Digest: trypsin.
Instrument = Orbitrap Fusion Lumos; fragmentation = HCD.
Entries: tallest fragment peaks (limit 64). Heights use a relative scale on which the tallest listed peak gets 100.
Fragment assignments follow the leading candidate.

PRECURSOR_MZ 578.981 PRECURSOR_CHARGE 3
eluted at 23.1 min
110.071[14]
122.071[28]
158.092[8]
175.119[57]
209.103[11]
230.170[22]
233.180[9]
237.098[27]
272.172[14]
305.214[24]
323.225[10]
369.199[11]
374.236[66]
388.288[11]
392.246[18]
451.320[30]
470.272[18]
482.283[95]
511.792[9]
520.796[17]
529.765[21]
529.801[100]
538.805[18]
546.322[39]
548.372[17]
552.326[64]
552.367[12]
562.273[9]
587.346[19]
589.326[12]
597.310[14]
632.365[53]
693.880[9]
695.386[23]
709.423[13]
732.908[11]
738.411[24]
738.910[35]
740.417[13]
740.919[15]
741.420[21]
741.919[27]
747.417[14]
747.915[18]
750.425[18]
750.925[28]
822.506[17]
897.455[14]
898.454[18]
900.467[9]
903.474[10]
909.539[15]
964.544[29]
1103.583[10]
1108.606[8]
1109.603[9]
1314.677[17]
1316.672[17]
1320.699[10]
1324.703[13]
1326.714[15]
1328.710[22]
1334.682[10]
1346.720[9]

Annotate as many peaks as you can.
m/z 175.119: y1+
m/z 369.199: y3+
m/z 482.283: y4+
m/z 597.310: y5+
m/z 632.365: y8++
m/z 158.092: y1-NH3+
m/z 546.322: p-H3PO4+++
m/z 110.071: imm(H)
m/z 305.214: cleaved tag

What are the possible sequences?
  [+304.2071]-S[+79.9663]PHK[+304.2071]DLGHR | 0.99